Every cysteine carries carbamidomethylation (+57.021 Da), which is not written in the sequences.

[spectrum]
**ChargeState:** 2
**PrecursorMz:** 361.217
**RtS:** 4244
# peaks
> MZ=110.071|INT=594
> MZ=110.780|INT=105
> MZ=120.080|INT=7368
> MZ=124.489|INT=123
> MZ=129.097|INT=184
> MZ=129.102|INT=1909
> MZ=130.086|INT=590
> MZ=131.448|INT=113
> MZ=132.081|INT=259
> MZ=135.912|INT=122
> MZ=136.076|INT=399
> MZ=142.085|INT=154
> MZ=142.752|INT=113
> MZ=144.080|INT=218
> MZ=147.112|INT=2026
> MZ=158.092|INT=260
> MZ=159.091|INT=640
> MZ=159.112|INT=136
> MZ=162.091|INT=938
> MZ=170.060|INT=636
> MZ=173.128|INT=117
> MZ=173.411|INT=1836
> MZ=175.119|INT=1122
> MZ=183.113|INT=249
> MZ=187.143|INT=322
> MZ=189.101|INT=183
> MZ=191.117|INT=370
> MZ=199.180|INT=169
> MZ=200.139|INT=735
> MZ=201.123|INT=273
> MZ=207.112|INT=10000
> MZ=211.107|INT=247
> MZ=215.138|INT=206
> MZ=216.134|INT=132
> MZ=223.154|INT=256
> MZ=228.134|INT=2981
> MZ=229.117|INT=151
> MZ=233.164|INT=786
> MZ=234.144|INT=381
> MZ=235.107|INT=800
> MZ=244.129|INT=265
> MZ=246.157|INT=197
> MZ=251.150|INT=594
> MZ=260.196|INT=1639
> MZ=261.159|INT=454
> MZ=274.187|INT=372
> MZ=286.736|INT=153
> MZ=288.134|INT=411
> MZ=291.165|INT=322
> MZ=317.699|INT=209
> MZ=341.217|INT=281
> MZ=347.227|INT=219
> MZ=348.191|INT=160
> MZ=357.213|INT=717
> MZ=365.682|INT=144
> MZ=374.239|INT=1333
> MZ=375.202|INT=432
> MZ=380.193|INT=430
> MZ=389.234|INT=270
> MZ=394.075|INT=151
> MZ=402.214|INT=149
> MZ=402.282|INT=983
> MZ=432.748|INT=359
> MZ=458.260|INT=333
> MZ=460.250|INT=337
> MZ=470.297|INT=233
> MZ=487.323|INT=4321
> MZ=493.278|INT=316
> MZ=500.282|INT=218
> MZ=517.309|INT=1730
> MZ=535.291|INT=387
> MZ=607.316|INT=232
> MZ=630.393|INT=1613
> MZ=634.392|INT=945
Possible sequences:
1. FLSAGVK [30%]
2. FLLGGSK [30%]
Different peptides fit this precursor.
Peak annotations, assuming the first: 120.080 is imm F, 129.102 is y1-18, 130.086 is y1-17, 147.112 is y1, 228.134 is internal-AGV, 233.164 is a2, 261.159 is b2, 348.191 is b3, 357.213 is y4-17, 374.239 is y4

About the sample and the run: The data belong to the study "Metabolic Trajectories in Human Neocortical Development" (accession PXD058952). The biological material was derived from Homo sapiens. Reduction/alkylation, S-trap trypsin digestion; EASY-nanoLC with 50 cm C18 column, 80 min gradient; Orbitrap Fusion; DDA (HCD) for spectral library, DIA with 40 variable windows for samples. The sample was digested using trypsin. Spectra were recorded on Orbitrap Fusion using HCD fragmentation.